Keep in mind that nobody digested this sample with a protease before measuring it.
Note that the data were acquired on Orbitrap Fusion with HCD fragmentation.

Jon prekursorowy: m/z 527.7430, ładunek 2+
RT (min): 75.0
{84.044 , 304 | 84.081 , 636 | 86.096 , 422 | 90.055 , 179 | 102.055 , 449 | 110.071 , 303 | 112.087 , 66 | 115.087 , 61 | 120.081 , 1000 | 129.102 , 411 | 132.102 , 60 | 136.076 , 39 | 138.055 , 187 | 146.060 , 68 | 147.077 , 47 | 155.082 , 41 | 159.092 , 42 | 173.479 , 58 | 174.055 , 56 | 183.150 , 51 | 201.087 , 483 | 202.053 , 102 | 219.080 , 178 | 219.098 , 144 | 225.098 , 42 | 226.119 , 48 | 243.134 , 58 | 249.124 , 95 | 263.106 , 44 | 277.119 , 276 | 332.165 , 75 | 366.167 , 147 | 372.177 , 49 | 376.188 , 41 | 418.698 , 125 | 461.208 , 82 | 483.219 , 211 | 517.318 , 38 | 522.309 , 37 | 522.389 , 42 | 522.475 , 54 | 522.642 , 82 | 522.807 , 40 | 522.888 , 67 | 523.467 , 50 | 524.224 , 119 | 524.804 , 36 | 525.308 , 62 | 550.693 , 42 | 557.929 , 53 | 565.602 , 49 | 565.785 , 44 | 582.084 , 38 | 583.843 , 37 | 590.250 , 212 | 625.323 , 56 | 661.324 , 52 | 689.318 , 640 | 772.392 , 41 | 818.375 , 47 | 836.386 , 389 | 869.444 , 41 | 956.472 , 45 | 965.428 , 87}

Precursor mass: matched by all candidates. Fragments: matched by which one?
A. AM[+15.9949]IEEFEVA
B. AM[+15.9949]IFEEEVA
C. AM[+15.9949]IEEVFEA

C
Match counts for b and y ions: 6 for A, 4 for B and 10 for C.

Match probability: 99%
Assigned peaks: E-H2O immonium 84.044, L/I immonium 86.096, y(1) 90.055, E immonium 102.055, F immonium 120.081, b(2)-CH4SO 155.082, y(2)-H2O 201.087, b(2) 219.080, y(2) 219.098, int. IE 243.134, int. FE-CO 249.124, int. FE 277.119, b(3) 332.165, y(3) 366.167, int. IEE 372.177, int. EVF 376.188, b(4) 461.208, b(5) 590.250, b(6)-CH4SO 625.323, a(6) 661.324, b(6) 689.318, b(7)-CH4SO 772.392, b(7)-H2O 818.375, b(7) 836.386, b(8) 965.428